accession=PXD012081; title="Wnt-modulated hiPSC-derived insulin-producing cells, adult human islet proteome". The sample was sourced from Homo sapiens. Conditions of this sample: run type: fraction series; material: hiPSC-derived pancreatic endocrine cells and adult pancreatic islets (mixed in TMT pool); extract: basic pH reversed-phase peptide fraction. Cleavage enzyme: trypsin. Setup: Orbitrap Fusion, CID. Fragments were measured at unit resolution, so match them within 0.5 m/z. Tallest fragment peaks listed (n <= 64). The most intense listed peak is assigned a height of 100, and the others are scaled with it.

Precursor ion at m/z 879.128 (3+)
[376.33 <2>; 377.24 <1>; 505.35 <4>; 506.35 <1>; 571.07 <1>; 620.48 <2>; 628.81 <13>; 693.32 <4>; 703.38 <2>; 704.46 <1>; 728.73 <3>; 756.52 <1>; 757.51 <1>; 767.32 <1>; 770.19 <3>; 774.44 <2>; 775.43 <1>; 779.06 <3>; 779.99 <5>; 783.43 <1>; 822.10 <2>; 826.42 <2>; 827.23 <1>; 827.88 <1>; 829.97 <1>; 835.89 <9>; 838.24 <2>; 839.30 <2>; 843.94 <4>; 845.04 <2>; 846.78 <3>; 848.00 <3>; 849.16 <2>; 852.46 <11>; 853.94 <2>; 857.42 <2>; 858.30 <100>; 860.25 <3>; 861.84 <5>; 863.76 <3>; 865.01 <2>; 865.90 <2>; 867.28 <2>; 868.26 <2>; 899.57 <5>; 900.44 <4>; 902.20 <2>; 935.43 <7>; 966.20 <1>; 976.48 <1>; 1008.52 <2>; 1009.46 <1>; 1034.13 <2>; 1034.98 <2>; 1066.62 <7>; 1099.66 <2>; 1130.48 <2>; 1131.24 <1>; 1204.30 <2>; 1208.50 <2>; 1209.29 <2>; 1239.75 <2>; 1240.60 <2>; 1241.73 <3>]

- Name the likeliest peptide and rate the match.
  (+229.16)-FC(+57.02)FVK(+229.16)DEATLQAM(+15.99)DEK(+229.16)
Probability: 0.99

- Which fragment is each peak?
  505.35 y2, 506.35 y2 13C, 628.81 b6++, 728.73 b8++, 779.06 b9++, 826.42 b10-H2O++, 835.89 b10++, 838.24 y5, 899.57 b11++

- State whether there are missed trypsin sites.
  Uncut after K5; total 1.

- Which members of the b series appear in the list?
  b6, b8, b9, b10 and b11.

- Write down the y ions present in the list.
  y2 and y5.

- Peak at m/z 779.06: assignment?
  For m/z 779.06, the assignment is b9++: the first 9 residues (FCFVKDEAT), charge 2+.